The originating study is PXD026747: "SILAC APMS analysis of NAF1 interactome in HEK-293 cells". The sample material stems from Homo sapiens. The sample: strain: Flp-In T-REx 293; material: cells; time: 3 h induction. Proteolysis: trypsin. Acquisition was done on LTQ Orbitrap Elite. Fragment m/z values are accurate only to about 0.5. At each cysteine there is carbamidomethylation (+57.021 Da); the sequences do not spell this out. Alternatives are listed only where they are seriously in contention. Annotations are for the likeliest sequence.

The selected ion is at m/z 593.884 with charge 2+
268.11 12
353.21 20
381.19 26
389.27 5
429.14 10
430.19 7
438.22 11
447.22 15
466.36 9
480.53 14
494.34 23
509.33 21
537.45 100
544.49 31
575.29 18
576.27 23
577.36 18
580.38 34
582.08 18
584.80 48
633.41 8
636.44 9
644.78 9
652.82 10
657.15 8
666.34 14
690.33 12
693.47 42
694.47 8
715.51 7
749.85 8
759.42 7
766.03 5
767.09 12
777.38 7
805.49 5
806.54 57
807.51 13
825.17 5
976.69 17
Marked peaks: 438.22: y4 | 509.33: y5 | 580.38: y6 | 693.47: y7 | 806.54: y8 | 976.69: y10 | 537.45: y11^2+ | 268.11: b3 | 381.19: b4 | 494.34: b5 | 353.21: a4 | 466.36: a5 | 584.80: prec-H2O^2+ | 694.47: y7 M+1 | 807.51: y8 M+1
Peptide matches: {"IPGIIIAASAVR[+6.0201]": "99%"}
Formula: C48[13C]6H97N15O14 | Calculated mass: 1185.7541 Da | Backbone bonds with an ion: 8 of 11 | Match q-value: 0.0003 | Organism: Homo sapiens | Observed mass: 1185.753 Da | Order not shown by the fragments: S9-R12